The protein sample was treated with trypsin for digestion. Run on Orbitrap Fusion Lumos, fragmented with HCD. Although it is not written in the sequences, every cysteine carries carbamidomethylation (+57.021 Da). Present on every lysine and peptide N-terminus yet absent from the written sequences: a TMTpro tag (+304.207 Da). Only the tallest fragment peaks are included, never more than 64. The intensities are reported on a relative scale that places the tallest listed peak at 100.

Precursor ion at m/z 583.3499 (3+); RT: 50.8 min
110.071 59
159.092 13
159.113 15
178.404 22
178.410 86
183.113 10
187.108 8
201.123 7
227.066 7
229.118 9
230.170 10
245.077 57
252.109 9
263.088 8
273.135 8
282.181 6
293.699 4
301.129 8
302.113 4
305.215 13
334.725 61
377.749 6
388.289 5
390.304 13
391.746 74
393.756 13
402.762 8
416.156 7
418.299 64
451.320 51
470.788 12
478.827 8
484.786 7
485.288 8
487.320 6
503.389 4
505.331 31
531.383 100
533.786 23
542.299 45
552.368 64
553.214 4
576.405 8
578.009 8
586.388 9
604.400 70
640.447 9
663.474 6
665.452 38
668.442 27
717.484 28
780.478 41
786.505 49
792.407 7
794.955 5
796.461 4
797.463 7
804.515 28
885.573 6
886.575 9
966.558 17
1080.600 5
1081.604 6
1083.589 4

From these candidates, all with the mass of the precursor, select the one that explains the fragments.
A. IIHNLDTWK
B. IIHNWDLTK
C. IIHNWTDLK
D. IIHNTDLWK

The answer is IIHNWDLTK, option B.

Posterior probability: 0.99
Peak identities: 451.320: y1 +K, 552.368: y2 +T, 665.452: y3 +L, 780.478: y4 +D, 966.558: y5 +W, 1080.600: y6 +N, 418.299: b1 +I, 531.383: b2 +I, 668.442: b3 +H, 334.725: b3++, 391.746: b4++ +N, 484.786: b5++ +W, 1083.589: b6 +D, 542.299: b6++, 533.786: b6-NH3++, 390.304: a1, 503.389: a2, 640.447: a3, 201.123: internal DL-CO, 229.118: internal DL, 252.109: internal HN, 273.135: internal NW-CO, 301.129: internal NW, 302.113: internal WD, 416.156: internal NWD, 553.214: internal HNWD, 110.071: immonium H, 159.092: immonium W, 305.215: whole tag, 485.288: b5++ isotope, 1081.604: y6 isotope